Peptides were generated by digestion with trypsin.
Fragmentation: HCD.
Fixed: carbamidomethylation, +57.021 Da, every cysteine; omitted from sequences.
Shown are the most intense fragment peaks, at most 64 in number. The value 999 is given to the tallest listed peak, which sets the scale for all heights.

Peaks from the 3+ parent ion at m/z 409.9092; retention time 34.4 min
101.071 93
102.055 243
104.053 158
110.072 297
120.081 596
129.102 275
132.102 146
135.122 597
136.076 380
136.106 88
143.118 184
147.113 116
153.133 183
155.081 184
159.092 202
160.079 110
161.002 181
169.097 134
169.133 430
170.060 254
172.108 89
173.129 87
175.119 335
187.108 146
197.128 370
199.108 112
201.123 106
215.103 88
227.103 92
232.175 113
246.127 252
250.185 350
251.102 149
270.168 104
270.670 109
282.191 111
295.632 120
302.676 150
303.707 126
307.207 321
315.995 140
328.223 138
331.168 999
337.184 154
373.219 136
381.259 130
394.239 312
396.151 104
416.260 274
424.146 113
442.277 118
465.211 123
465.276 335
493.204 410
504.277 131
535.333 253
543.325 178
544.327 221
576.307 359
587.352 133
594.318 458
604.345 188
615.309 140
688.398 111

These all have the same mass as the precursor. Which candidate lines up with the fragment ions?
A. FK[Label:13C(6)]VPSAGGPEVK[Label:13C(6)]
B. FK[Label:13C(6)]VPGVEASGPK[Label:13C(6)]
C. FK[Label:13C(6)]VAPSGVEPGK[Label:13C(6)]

Answer: B, FK[Label:13C(6)]VPGVEASGPK[Label:13C(6)].

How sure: 99%
Fragment matches: 102.055 (Imm-E), 120.081 (Imm-F), 135.122 (y1-H2O+), 136.106 (y1-NH3+), 153.133 (y1+), 232.175 (y2-H2O+), 250.185 (y2+), 282.191 (b2+), 307.207 (y3+), 373.219 (b7-H2O++), 381.259 (b3+), 394.239 (y4+), 465.276 (y5+), 535.333 (b5+), 576.307 (y6-H2O+), 594.318 (y6+)